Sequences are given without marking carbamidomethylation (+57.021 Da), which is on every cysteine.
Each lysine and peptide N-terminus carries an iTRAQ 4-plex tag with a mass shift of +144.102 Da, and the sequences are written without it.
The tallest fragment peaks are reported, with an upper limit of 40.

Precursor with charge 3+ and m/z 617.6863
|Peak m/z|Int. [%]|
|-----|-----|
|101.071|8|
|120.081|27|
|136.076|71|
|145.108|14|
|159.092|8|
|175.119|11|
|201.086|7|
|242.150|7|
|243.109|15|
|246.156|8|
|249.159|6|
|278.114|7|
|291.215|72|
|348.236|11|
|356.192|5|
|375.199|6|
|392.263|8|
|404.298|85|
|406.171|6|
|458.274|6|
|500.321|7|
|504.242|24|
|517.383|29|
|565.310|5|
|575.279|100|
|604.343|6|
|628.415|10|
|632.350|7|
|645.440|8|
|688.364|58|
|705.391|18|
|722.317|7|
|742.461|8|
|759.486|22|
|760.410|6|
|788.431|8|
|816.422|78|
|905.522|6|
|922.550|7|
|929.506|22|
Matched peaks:
m/z 291.215: y1
m/z 404.298: y2
m/z 517.383: y3
m/z 645.440: y4
m/z 759.486: y5
m/z 922.550: y6
m/z 246.156: b1
m/z 375.199: b2
m/z 504.242: b3
m/z 575.279: b4
m/z 688.364: b5
m/z 816.422: b6
m/z 929.506: b7
m/z 628.415: y4-NH3
m/z 742.461: y5-NH3
m/z 905.522: y6-NH3
m/z 788.431: a6
m/z 201.086: internal EA
m/z 242.150: internal LQ
m/z 243.109: internal NQ
m/z 278.114: internal YN
m/z 356.192: internal NQI
m/z 406.171: internal YNQ
m/z 101.071: Q immonium
m/z 136.076: Y immonium
m/z 145.108: whole tag
Candidate: TEEALQLYNQIIK
How sure: 99%
Modifications: only the fixed ones
Molecular formula: C78[13C]6H139N19[15N]2O25
Calculated monoisotopic mass: 1850.0393 Da
Share of listed intensity explained: 84%
Bond coverage: 12 of 12

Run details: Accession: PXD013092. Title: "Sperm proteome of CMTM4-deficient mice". The origin of the sample is Mus musculus. Experimental condition: material: sperm; itraq mix: Cmtm4 knockout and wild type. Digestion was done with trypsin. Spectrometer: Q Exactive.